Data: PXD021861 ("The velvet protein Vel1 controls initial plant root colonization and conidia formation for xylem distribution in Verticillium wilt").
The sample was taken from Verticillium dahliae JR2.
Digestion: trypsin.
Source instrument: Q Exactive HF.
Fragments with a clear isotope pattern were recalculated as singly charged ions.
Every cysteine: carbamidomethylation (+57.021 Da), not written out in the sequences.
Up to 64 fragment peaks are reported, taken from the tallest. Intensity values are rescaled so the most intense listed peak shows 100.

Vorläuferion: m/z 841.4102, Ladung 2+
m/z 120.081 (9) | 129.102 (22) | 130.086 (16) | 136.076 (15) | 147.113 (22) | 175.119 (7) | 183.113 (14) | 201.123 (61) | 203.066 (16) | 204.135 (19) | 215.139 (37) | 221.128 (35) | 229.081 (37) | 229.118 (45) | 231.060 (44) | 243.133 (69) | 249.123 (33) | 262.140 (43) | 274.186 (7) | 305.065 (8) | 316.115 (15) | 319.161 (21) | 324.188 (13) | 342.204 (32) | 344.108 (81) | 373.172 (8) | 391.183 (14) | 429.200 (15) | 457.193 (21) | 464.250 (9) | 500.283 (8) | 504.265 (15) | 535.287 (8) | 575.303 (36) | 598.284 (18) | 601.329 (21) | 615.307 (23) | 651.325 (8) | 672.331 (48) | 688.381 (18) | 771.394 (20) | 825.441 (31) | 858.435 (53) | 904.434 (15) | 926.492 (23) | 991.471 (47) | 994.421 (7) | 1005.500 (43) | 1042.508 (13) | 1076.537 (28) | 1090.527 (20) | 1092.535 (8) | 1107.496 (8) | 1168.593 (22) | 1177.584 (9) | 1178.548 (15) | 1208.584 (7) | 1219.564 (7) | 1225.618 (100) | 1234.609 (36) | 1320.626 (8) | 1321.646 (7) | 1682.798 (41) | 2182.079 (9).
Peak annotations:
- 147.113: y1
- 262.140: y2
- 391.183: y3
- 504.265: y4
- 575.303: y5
- 688.381: y6
- 825.441: y7
- 926.492: y8
- 1168.593: y11
- 1225.618: y12
- 229.081: b2
- 344.108: b3
- 457.193: b4
- 994.421: b10
- 1107.496: b11
- 1178.548: b12
- 129.102: y1-H2O
- 130.086: y1-NH3
- 373.172: y3-H2O
- 1208.584: y12-NH3
- 316.115: a3
- 429.200: a4
Possible peptides:
#1 (ac)-ADDLGGNATHLALEDK (0.90)
Formula: C70H112N20O28; Matched intensity: 37%; Bonds covered: 12 of 15; Measured neutral mass: 1680.806 Da